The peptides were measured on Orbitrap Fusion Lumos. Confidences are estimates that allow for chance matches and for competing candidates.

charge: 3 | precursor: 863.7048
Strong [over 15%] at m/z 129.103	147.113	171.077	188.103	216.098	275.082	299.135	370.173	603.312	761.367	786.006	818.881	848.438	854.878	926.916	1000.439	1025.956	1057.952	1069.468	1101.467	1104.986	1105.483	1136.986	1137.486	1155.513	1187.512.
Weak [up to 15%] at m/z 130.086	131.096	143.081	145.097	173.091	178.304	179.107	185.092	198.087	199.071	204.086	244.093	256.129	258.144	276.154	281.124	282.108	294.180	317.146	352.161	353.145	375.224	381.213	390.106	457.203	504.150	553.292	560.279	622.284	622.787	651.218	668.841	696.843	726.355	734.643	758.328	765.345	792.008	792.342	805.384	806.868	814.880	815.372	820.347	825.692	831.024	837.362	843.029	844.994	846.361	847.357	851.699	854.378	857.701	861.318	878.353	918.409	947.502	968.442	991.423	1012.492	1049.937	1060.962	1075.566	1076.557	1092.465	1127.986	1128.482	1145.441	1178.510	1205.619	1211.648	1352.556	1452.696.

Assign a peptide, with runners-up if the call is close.
NTTASDM[Oxidation]ESDESAENRGPGSGVSFK
Reliability: 99%
Not ruled out: none found

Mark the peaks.
| m/z | ion |
|---|---|
| 129.103 | y1-H2O |
| 130.086 | y1-NH3 |
| 145.097 | int. TA-CO |
| 147.113 | y1 |
| 173.091 | int. TA |
| 188.103 | a2 |
| 198.087 | b2-H2O |
| 199.071 | b2-NH3 |
| 216.098 | b2 |
| 244.093 | int. EN |
| 294.180 | y2 |
| 299.135 | b3-H2O |
| 317.146 | b3 |
| 370.173 | b4-H2O |
| 381.213 | y3 |
| 457.203 | b5-H2O |
| 553.292 | y11++ |
| 696.843 | y14++ |
| 758.328 | y22+++ |
| 761.367 | y15++ |
| 792.008 | y23+++ |
| 792.342 | y23+++ isotope |
| 818.881 | y16++ |
| 825.692 | y24+++ |
| 857.701 | prec-H2O+++ |
| 918.409 | y18-NH3++ |
| 926.916 | y18++ |
| 968.442 | y19-CH4SO++ |
| 991.423 | y19-H2O++ |
| 1000.439 | y19++ |
| 1025.956 | y20-CH4SO++ |
| 1057.952 | y20++ |
| 1069.468 | y21-CH4SO++ |
| 1092.465 | y21-H2O++ |
| 1101.467 | y21++ |
| 1104.986 | y22-CH4SO++ |
| 1105.483 | y22-CH4SO++ isotope |
| 1127.986 | y22-H2O++ |
| 1128.482 | y22-NH3++ |
| 1136.986 | y22++ |
| 1137.486 | y22++ isotope |
| 1155.513 | y23-CH4SO++ |
| 1178.510 | y23-H2O++ |
| 1187.512 | y23++ |